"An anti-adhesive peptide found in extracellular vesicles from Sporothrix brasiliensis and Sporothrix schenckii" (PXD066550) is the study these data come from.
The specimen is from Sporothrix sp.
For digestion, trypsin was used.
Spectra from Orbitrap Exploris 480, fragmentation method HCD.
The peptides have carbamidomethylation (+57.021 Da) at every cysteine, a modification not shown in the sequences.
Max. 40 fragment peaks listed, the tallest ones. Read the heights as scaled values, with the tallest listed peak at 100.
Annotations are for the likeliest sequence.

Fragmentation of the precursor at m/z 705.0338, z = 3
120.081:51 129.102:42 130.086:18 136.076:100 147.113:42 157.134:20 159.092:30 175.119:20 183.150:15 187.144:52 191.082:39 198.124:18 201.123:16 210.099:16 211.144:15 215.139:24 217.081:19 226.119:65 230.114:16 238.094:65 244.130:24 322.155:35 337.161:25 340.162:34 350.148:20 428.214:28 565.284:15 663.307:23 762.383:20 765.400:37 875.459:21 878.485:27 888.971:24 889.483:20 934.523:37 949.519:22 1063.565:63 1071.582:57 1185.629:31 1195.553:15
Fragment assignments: 147.113 is y1 +K | 888.971 is y15++ | 238.094 is b2 +[Carbamyl]-GH | 337.161 is b3 +V | 129.102 is y1-H2O | 130.086 is y1-NH3 | 210.099 is a2 | 120.081 is F immonium
Rank 1: [Carbamyl]-GHVFNEEQRPGTPLFTIK [35%]